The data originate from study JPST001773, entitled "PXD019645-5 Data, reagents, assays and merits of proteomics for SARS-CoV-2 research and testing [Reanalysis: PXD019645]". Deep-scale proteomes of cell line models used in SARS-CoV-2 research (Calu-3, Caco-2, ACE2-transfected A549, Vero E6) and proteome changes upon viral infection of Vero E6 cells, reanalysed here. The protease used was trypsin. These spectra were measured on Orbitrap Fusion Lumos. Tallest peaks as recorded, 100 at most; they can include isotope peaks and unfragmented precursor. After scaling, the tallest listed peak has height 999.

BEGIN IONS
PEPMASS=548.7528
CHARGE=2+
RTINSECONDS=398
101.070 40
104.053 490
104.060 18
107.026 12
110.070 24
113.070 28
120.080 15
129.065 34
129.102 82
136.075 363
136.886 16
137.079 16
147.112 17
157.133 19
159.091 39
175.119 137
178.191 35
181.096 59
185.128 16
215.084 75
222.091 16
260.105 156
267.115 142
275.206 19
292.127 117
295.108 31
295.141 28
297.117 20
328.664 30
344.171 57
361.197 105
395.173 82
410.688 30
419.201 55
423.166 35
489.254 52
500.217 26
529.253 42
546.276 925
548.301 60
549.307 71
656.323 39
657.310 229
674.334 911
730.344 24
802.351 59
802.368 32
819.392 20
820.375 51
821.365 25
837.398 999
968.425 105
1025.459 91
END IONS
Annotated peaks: 101.07 (a2), 104.05 (Imm-M), 129.07 (b2), 136.08 (Imm-Y), 137.08 (Imm-Y+i), 159.09 (Imm-W), 175.12 (y1), 260.11 (b3), 267.12 (internal MY-CO), 292.13 (internal YQ), 295.11 (internal MY), 344.17 (y2-NH3), 361.20 (y2), 395.17 (a4), 410.69 (y6-NH3(2+)), 419.20 (y6(2+)), 423.17 (b4), 489.25 (y3), 529.25 (y4-NH3), 546.28 (y4), 657.31 (y5-NH3), 674.33 (y5), 820.38 (y6-NH3), 837.40 (y6), 1025.46 (y8)
What it could be:
1. AGMYQGQWR (almost certain)
Chemical formula: C48H69N15O13S
Calculated monoisotopic mass: 1095.4920 Da
Intensity explained: 84%
Bonds covered: 8 of 8
Stretches of unproven order: none